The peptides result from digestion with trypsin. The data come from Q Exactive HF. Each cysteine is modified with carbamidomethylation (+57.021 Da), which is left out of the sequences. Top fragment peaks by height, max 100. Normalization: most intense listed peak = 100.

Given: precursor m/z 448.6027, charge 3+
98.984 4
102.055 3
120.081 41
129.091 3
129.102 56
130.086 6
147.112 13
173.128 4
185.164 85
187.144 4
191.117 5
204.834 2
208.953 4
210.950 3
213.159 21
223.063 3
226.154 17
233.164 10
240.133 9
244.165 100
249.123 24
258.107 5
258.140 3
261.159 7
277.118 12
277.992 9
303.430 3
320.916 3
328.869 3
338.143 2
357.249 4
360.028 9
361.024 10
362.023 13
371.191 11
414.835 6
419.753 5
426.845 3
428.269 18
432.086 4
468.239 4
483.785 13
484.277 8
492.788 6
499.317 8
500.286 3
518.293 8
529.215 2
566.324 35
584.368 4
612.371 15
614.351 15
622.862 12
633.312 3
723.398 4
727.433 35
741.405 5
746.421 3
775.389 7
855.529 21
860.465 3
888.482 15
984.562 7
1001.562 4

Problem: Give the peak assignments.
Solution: 244.165 -> y2+, 185.164 -> a2+, 129.102 -> y1-H2O+, 120.081 -> F immonium, 566.324 -> y10++, 727.433 -> y7+, 249.123 -> internal FE-CO, 213.159 -> b2+, 855.529 -> y8+, 428.269 -> y8++, 226.154 -> y2-H2O+, 614.351 -> y6+, 147.112 -> y1+, 483.785 -> y9-H2O++, 277.118 -> internal FE, 622.862 -> y11++, 371.191 -> internal LDAA, 233.164 -> internal LF-CO, 484.277 -> y9-NH3++, 499.317 -> y5+, 518.293 -> internal LFEK, 984.562 -> y9+, 261.159 -> internal LF, 130.086 -> y1-NH3+, 492.788 -> y9++, 258.107 -> internal DAA, 419.753 -> y8-NH3++, 357.249 -> y3+, 102.055 -> E immonium

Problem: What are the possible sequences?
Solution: VLFEKLDAALPK
Posterior probability: 0.99
Could also be: none close

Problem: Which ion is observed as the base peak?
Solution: The ion y2+ accounts for m/z 244.165: the last 2 residues (PK), charge 1+.

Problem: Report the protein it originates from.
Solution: Spore photoproduct lyase (BATR1942_04730, A0ABM5LVC8), residues 249 to 260.

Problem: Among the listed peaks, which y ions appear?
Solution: y1, y2, y3, y5, y6, y7, y8, y9, y10 and y11.